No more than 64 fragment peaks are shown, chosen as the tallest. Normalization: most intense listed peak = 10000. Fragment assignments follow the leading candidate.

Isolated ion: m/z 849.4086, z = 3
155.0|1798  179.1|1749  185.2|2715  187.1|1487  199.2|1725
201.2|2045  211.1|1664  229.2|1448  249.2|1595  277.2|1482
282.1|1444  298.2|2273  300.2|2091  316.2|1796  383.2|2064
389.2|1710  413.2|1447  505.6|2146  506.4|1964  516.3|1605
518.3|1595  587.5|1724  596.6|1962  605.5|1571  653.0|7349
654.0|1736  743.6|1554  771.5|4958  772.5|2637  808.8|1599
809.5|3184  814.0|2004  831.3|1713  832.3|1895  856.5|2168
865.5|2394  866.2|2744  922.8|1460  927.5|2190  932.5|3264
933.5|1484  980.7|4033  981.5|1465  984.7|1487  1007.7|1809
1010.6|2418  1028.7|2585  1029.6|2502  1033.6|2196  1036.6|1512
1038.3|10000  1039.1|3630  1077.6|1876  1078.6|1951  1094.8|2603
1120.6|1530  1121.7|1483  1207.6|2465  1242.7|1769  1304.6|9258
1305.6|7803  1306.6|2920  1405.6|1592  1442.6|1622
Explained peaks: 1304.6 is y12; 1305.6 is y12 M+1; 653.0 is y12++; 771.5 is y7; 980.7 is b20++; 932.5 is y8; 185.2 is a2; 772.5 is y7 M+1; 1207.6 is y11; 1010.6 is b11-H2O; 1033.6 is y9; 927.5 is b10; 856.5 is b9; 300.2 is b3; 1242.7 is b13; 587.5 is y5; 518.3 is b5; 1405.6 is y13; 1120.6 is y10; 933.5 is y8 M+1; 413.2 is b4-H2O; 282.1 is b3-H2O
Proposed peptide: DPSMSPLGAATLTPSSTC[Carboxymethyl]PSLIEGR, probability 99%
Modifications: carboxymethylation on C18; Elemental formula: C106H176N28O40S2; Calculated monoisotopic mass: 2545.2040 Da; Intensity explained: 43%; From protein: Kinesin-like protein KIF1A (Kif1a, P33173); Location: 1496-1520; Order not shown by the fragments: D1-S3, M4-S5, P6-A9, T11-L12, P19-S20, L21-R25

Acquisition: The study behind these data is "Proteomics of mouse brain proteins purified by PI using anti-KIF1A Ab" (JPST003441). Sample species: Mus musculus. Proteolysis: trypsin. Acquired on Orbitrap Fusion Lumos with HCD. Fragment m/z values are accurate only to about 0.5.